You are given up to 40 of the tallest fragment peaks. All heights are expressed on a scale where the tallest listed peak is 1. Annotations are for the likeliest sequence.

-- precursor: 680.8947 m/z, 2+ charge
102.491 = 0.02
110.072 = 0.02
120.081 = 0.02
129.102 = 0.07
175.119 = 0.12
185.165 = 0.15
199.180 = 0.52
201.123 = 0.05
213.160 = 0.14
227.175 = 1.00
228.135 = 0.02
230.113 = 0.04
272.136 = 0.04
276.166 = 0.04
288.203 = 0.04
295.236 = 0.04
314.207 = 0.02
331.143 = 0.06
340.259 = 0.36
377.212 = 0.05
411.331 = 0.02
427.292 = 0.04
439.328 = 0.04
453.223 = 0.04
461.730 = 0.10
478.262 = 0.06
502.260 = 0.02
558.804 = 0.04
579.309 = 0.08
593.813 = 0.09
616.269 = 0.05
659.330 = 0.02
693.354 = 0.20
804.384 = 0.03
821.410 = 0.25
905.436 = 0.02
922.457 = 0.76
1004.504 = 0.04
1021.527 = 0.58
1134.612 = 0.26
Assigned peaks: 175.119 [y1 +R]; 276.166 [y2 +T]; 377.212 [y3 +T]; 478.262 [y4 +T]; 579.309 [y5 +T]; 693.354 [y6 +N]; 821.410 [y7 +Q]; 922.457 [y8 +T]; 461.730 [y8^2]; 1021.527 [y9 +V]; 1134.612 [y10 +I]; 227.175 [b2 +LL]; 340.259 [b3 +I]; 439.328 [b4 +V]; 804.384 [y7-NH3]; 905.436 [y8-NH3]; 453.223 [y8-NH3^2]; 1004.504 [y9-NH3]; 502.260 [y9-H2O^2]; 558.804 [y10-H2O^2]; 199.180 [a2]; 411.331 [a4]; 185.165 [int(IV-CO)]; 201.123 [int(VT)]; 213.160 [int(IV)]; 230.113 [int(TQ)]; 314.207 [int(IVT)]; 427.292 [int(LIVT)]
Top candidate: LLIVTQNTTTTR [99%]
Modifications: none
Monoisotopic mass: 1359.7722 Da
Explained intensity: 91%
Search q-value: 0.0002
Taxon: Psylliodes chrysocephalus

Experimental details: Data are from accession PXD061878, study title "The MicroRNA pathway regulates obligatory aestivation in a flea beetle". The biological material was derived from Psylliodes chrysocephalus. The sample: material: whole body, adult females (pool of 4). The protease used was trypsin. Peptides were fragmented with HCD and the spectra were recorded on Q Exactive.